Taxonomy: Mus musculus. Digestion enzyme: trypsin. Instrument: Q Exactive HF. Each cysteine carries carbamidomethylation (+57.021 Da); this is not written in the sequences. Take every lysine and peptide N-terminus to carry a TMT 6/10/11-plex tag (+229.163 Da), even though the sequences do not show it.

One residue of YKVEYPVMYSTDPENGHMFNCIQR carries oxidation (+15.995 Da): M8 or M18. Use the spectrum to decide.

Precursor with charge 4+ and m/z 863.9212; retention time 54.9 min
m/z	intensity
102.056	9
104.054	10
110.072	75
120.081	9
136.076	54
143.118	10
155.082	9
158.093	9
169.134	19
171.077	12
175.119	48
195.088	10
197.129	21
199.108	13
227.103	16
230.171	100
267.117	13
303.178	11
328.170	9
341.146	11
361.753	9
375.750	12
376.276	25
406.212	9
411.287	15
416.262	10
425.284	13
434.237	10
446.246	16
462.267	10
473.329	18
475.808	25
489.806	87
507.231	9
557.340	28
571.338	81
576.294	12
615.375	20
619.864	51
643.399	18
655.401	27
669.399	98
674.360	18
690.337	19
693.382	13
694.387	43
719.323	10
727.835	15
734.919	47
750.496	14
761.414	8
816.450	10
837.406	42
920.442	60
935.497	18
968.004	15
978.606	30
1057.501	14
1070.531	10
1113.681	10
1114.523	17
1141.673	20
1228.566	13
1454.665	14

The modified site is M18, giving YKVEYPVMYSTDPENGHM[+15.9949]FNCIQR. When tested against b8++ at 734.919, b9++ at 816.450 and b12++ at 968.004, the placement at M18 holds and the placement at M8 does not.

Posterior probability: 99%
Fragment assignments:
  175.12 y1+
  303.18 y2+
  416.26 y3+
  576.29 y4+
  690.34 y5+
  837.41 y6+
  750.50 b2+
  375.75 b2++
  425.28 b3++
  978.61 b4+
  489.81 b4++
  1141.67 b5+
  571.34 b5++
  619.86 b6++
  669.40 b7++
  734.92 b8++
  816.45 b9++
  968.00 b12++
  158.09 y1-NH3+
  920.44 y7-CH4SO+
  1057.50 y8-CH4SO+
  1114.52 y9-CH4SO+
  1228.57 y10-CH4SO+
  1454.67 y12-CH4SO+
  1113.68 a5+
  169.13 int(PV-CO)
  195.09 int(GH)
  197.13 int(PV)
  199.11 int(PE-CO)
  227.10 int(PE)
  328.17 int(PVM)
  341.15 int(PEN)
  102.06 immonium E
  104.05 immonium M
  110.07 immonium H
  120.08 immonium F
  136.08 immonium Y
  230.17 cleaved tag